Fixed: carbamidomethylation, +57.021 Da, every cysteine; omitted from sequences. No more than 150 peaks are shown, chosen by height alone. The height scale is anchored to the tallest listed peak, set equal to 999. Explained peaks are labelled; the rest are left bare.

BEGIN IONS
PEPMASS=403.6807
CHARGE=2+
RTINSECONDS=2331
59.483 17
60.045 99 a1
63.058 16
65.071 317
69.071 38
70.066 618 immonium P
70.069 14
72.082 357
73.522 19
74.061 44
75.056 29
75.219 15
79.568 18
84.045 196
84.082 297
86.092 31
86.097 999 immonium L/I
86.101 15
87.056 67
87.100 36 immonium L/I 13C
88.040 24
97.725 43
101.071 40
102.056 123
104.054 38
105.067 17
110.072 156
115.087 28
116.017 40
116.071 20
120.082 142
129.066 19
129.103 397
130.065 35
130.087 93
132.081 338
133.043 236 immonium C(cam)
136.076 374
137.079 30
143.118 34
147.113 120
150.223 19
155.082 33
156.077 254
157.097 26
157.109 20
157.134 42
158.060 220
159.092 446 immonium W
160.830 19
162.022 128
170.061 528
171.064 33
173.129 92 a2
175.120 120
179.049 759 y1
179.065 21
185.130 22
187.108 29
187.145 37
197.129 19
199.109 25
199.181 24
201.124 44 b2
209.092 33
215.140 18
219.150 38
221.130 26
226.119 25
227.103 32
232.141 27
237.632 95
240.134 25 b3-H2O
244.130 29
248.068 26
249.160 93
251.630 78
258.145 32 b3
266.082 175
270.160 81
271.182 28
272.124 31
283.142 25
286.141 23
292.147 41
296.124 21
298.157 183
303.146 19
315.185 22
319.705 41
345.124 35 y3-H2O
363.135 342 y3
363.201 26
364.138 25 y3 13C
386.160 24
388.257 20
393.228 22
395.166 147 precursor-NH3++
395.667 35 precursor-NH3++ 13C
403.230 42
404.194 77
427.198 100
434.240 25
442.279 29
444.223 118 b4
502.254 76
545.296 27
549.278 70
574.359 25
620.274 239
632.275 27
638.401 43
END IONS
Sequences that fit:
#1 SLGWSPC	0.65
#2 SLGWPSC	0.10
Observed mass: 805.347 Da

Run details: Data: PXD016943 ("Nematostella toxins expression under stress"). Material from Nematostella vectensis was analysed. The sample: material: whole polyps (3 females pooled); strain: North Carolina population; treatment: control (20 °C, normal conditions). Proteins were subjected to digestion with trypsin. Fragment spectra were generated by HCD and measured on Q Exactive.